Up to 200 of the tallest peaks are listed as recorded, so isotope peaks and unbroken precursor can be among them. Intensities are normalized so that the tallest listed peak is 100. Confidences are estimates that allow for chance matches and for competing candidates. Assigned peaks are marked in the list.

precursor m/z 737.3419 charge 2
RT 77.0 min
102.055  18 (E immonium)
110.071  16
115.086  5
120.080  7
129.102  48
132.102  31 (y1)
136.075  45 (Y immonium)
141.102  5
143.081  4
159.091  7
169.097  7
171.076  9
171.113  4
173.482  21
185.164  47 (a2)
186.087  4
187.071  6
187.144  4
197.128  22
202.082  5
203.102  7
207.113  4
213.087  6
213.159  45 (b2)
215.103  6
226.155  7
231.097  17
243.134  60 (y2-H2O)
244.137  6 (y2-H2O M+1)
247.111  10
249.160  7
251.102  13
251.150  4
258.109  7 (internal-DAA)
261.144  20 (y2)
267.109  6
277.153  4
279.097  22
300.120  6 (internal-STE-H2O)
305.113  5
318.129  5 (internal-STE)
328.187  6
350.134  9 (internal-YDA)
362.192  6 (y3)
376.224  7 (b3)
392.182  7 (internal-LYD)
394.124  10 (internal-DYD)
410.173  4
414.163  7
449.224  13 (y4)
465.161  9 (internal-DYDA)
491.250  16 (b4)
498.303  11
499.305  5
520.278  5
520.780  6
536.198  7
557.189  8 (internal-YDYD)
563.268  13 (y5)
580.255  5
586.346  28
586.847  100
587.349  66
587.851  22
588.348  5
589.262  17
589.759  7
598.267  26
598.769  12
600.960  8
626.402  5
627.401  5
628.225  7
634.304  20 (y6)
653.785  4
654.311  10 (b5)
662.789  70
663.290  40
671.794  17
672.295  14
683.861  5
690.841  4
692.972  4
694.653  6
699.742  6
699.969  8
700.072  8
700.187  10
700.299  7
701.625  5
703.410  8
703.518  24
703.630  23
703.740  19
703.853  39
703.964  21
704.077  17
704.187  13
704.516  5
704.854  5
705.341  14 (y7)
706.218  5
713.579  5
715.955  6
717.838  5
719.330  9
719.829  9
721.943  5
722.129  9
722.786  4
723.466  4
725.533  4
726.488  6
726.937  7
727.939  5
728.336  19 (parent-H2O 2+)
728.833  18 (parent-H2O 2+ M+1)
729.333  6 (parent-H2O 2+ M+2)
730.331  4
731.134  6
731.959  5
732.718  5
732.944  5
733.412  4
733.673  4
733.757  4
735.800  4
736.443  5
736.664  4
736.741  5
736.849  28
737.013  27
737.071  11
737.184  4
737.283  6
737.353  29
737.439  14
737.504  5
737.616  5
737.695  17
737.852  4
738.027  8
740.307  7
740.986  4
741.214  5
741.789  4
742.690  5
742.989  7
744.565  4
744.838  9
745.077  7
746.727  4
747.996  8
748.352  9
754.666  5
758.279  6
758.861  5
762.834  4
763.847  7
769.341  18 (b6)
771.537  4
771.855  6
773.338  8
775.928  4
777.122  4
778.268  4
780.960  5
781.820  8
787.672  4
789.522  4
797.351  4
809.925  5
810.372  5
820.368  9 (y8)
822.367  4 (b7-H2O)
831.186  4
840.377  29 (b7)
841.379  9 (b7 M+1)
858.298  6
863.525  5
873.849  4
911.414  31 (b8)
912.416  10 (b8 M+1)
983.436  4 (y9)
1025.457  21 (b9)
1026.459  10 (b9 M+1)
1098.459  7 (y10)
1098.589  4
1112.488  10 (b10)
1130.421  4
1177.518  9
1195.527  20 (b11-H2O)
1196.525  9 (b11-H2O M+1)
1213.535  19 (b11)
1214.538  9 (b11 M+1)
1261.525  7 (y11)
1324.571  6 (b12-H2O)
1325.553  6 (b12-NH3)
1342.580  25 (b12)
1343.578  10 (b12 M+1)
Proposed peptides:
1) VLYDYDAANSTEL (confident, 99%)
Chemical formula: C65H96N14O25
Monoisotopic mass: 1472.6671 Da
Mass error: +1.5 ppm
Matched intensity: 33%
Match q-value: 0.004
From protein: Endophilin-B1 (SH3GLB1, Q9Y371)
Organism: Homo sapiens
Measured neutral mass: 1472.669 Da

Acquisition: Material from Homo sapiens was analysed. The sample: run type: fraction series; strain: SK-N-MC expressing HLA-A*02:01; material: cells; health: Ewing sarcoma; treatment: interferon gamma; dose: 100 IU/mL; time: 24 h; extract: HLA class I peptides (bb7.2 immunoprecipitation); fraction: 9. The peptides under study were measured in the absence of a protease digestion step. Mass spectrometer: Orbitrap Fusion. Fragmentation method: HCD.